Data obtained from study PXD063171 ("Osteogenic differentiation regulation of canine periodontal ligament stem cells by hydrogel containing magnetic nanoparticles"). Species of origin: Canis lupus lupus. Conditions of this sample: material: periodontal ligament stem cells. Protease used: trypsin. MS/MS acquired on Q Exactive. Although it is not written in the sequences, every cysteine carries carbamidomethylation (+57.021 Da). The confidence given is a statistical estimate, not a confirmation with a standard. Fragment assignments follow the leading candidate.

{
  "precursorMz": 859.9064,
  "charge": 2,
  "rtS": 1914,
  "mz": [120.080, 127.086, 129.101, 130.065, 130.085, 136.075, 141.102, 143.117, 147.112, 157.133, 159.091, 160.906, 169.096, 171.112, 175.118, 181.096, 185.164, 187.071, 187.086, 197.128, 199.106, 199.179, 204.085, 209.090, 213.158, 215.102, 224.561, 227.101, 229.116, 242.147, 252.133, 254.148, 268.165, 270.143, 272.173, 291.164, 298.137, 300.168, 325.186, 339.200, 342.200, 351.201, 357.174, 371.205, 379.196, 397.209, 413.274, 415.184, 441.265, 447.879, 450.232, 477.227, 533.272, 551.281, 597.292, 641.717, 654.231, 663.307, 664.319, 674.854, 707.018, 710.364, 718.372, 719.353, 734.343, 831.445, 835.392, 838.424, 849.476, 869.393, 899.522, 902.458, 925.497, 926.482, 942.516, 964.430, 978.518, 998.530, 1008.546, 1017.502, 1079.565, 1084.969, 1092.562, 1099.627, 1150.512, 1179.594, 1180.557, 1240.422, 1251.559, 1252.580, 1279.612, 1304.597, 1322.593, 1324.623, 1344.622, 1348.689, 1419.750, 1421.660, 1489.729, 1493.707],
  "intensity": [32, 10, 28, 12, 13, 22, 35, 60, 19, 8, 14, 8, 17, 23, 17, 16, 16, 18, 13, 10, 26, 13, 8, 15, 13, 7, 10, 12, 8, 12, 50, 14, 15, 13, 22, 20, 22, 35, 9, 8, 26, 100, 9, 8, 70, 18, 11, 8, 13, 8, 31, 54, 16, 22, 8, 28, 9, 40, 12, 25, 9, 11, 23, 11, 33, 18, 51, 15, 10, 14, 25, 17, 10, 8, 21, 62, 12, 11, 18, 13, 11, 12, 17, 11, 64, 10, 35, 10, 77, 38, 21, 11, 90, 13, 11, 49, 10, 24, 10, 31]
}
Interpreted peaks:
y1	147.112
y3	291.164
y5	477.227
y6	663.307
y7	734.343
y8	835.392
y9	964.430
y10	1150.512
y11	1251.559
y12	1322.593
y13	1421.660
b2	227.101
b3	298.137
b4	397.209
y1-H2O	129.101
y1-NH3	130.085
y12-H2O	1304.597
b2-H2O	209.090
b4-H2O	379.196
b5-H2O	450.232
b6-H2O	551.281
a2	199.106
a3	270.143
int. AVA	242.147
int. PAV	268.165
int. PAVA	339.200
imm W	159.091
Candidate: EPAVATWETAWGEGSK
Estimated probability: 99%
Also possible: none close
PTMs: none
Molecular formula: C77H111N19O26
Error: +2.0 ppm
Share of listed intensity explained: 40%
Bonds covered: 12 of 15
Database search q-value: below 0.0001
Source protein: LIM domain 7 (LMO7, A0A8C0QLF0)
Location: 1440-1455
Species: Canis lupus
Measured neutral mass: 1717.798 Da
Residues whose order the peaks leave open: E1-P2, G12-E13, G14-S15